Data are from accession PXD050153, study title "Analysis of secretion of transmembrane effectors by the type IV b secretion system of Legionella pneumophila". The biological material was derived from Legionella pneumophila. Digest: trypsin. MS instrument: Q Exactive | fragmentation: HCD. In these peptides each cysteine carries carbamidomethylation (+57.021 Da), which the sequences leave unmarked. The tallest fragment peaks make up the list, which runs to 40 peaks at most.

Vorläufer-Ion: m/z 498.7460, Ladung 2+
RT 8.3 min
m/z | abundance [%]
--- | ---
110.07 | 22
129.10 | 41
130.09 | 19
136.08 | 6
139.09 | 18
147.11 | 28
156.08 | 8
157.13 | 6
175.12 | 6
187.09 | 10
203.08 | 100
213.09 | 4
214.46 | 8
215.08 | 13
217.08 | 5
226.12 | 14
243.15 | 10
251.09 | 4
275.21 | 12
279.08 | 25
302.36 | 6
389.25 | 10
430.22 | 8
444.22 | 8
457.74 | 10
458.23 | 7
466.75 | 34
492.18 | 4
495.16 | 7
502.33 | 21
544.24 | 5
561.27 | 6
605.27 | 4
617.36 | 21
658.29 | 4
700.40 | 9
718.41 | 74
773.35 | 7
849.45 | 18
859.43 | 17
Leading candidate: M[Oxidation]MTDLNKK
Estimated confidence: fairly high
Also possible: MM[Oxidation]TDLNKK [very low]
These differ only in where the modification sits.
Molecular formula: C40H73N11O14S2
Theoretical neutral mass: 995.4780 Da
Backbone bonds with an ion: 7 of 7
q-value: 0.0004
Measured neutral mass: 995.477 Da
Interpreted peaks (best match): {"129.10": "y1-H2O", "130.09": "y1-NH3", "147.11": "y1", "215.08": "b2-CH4SO", "251.09": "a2", "275.21": "y2", "279.08": "b2", "389.25": "y3", "466.75": "precursor-CH4SO 2+", "495.16": "b4", "502.33": "y4", "544.24": "b5-CH4SO", "617.36": "y5", "658.29": "b6-CH4SO", "700.40": "y6-H2O", "718.41": "y6", "849.45": "y7"}